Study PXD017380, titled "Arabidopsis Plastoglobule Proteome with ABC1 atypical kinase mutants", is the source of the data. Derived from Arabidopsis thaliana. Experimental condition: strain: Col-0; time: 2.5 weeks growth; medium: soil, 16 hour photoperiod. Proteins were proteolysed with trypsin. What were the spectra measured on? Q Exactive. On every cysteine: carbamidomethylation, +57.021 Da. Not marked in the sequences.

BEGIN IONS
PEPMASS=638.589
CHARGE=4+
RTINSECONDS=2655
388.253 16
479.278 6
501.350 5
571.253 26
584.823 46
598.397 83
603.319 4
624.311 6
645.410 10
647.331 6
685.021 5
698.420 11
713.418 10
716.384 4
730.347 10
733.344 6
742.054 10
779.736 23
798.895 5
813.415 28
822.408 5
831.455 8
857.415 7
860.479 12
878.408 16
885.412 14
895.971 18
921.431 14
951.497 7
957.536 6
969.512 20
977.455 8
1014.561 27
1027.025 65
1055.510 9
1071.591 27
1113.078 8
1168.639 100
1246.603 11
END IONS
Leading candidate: ITNGLDFEDKLHPGGPFDPLGLAK - 99%
PTMs: none; Calculated monoisotopic mass: 2550.3118 Da; Explained intensity: 76%; Bond coverage: 14 of 23; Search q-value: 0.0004
Peaks accounted for: 388.253 y_4, 479.278 y_9^2+, 571.253 PGGPFD internal, 584.823 y_12^2+, 598.397 y_6, 685.021 y_19^3+, 713.418 y_7, 779.736 y_22^3+, 813.415 y_23^3+, 831.455 y_16^2+, 860.479 y_8, 895.971 y_17^2+, 957.536 y_9, 969.512 y_18^2+, 977.455 b_18^2+, 1014.561 y_10, 1027.025 y_19^2+, 1071.591 y_11, 1168.639 y_12